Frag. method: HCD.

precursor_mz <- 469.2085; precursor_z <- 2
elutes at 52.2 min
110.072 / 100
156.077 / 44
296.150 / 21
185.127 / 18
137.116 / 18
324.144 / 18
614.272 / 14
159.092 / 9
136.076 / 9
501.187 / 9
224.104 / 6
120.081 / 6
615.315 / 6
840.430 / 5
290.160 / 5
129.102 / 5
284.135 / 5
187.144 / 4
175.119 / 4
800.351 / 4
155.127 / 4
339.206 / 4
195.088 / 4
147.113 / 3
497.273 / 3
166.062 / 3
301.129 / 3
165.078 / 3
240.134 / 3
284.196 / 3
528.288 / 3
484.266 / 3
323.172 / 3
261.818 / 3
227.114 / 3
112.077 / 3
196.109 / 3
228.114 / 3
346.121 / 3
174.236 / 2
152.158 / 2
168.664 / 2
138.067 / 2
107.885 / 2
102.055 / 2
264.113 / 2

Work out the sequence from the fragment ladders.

Given a precursor m/z of 469.2085 and a charge of 2+, the neutral mass equals 936.402 Da.

Reading from the C-terminal end, the y series starts at water plus a proton (19.018):
y1 156.077: +137.059 = H
y2 227.114: +71.037 = A
y3 284.135: +57.021 = G
y5 501.187: +217.052 = a gap (could be C(+57.02) + G, in either order)
y6 614.272: +113.085 = L/I
y7 800.351: +186.079 = W
Last y -> MH+ (whole peptide): 137.06 = H

That gives HWL(217.052 Da)GAH; these steps do not settle the rest. I and L are not distinguished.

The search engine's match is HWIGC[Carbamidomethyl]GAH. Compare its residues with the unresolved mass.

217.052: GC[Carbamidomethyl], 217.052 by calculation
The peptide's calculated mass is 936.402 Da.

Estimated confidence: 0.99
Identified fragments: 110.072 -> Imm-H | 156.077 -> y1 | 296.150 -> a2 | 324.144 -> b2 | 614.272 -> y6 | 159.092 -> Imm-W | 501.187 -> y5 | 284.135 -> y3 | 800.351 -> y7 | 227.114 -> y2 | 138.067 -> y1-H2O